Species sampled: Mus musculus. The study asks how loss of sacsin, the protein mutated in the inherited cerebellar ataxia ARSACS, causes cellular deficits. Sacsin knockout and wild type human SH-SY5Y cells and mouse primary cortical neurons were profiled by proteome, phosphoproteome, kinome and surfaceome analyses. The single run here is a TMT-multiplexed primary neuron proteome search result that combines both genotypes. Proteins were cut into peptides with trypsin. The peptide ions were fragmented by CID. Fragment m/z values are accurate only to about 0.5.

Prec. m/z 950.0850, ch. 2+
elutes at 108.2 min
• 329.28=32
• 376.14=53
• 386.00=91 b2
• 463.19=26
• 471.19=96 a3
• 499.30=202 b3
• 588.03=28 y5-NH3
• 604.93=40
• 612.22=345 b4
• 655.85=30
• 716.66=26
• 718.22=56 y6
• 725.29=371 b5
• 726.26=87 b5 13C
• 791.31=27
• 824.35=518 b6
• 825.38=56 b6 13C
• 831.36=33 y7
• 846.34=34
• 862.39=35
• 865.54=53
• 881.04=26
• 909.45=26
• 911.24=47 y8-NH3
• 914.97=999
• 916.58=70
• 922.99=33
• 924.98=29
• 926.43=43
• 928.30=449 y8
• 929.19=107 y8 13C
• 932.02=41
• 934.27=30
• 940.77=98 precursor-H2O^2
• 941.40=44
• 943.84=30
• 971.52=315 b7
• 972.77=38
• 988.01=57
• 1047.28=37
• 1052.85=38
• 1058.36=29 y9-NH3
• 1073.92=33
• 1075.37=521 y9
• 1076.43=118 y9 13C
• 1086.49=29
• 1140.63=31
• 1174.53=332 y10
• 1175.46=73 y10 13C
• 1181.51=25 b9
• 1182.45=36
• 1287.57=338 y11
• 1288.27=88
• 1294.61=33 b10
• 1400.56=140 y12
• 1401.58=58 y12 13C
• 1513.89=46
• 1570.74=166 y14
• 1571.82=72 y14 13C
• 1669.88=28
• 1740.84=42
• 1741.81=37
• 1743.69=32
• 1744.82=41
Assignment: (+229.16)-VGLLLVFPLIQSQSR (0.99)
Modified residues: a TMT 6/10/11-plex tag on the N-terminus; Calculated mass: 1898.1556 Da; Share of listed intensity explained: 67%; Cleavages seen: 10 of 14; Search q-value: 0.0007; From protein: HECT domain E3 ubiquitin protein ligase 4 (Hectd4, E9Q2E4); Location: 148-162; Stretches of unproven order: Q11-R15